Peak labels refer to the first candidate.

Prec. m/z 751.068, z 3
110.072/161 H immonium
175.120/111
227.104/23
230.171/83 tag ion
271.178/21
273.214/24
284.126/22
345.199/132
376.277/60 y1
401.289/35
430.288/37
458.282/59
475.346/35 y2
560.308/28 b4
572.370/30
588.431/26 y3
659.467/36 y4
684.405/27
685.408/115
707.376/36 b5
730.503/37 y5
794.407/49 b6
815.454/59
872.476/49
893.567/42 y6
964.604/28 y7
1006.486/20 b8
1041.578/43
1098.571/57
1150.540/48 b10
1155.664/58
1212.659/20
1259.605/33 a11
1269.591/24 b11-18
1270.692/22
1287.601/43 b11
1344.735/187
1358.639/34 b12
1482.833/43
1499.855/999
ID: [TMT6plex]-GAMAFSPDGSHAYAALVK[TMT6plex]
ID confidence: very high
Next best: none
Modified residues: a TMT 6/10/11-plex tag on the N-terminus and a TMT 6/10/11-plex tag on K18
Molecular formula: C96[13C]8H161N23[15N]2O28S
Share of listed intensity explained: 27%
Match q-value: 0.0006
Precursor neutral mass: 2250.182 Da

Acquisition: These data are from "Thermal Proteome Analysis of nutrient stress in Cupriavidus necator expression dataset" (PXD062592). Origin (species): Cupriavidus necator H16. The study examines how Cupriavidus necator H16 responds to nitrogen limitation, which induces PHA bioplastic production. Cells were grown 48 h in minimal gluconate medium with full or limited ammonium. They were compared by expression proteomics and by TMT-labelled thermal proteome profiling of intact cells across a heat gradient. Experimental condition: strain: H16; material: cells. Cleaved with trypsin. The peptides were measured on Q Exactive. Note that fragments of known charge are reported as if singly charged.